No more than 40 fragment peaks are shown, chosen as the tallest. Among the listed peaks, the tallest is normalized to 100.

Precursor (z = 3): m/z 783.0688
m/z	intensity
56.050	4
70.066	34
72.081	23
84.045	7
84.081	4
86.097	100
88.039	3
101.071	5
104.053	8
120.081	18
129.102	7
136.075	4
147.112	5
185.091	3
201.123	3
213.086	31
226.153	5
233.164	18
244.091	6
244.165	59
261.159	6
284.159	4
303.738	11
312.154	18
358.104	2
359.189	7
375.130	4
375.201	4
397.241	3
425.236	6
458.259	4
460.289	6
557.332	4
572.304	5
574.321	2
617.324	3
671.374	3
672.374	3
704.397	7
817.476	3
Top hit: FLGGIEDMQDLPDVLFVVDPK
Certainty: confident
PTMs: none
Chemical formula: C108H167N23O33S
Monoisotopic mass: 2346.1817 Da
Precursor error: +1.2 ppm
Intensity explained: 91%
Cleavages seen: 10 of 20
Neutral mass: 2346.185 Da
Order not shown by the fragments: F1-L2, I5-E6, D7-V14
Fragment annotation: 70.066 imm. P, 72.081 imm. V, 84.045 imm. E-H2O, 84.081 imm. K-NH3, 86.097 imm. L/I, 88.039 imm. D, 101.071 imm. Q, 104.053 imm. M, 120.081 imm. F, 129.102 y1-H2O, 147.112 y1, 185.091 internal-PD-CO, 213.086 internal-PD, 226.153 y2-H2O, 233.164 a2, 244.091 internal-QD, 244.165 y2, 261.159 b2, 312.154 internal-PDV, 359.189 y3, 375.130 internal-DMQ, 375.201 b4, 425.236 internal-LPDV, 458.259 y4, 557.332 y5, 572.304 internal-PDVLF, 617.324 b6, 671.374 internal-PDVLFV, 704.397 y6, 817.476 y7

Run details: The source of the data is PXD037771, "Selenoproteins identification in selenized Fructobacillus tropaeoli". Species of origin: Fructobacillus tropaeoli. The sample: strain: CRL 2034; material: cell-free extract; medium: MRSf; time: 24 h growth; extract: size-exclusion chromatography selenium peak fraction, trypsin digest. Digestion enzyme: trypsin. Instrument used: Q Exactive HF. Fragmentation used: HCD.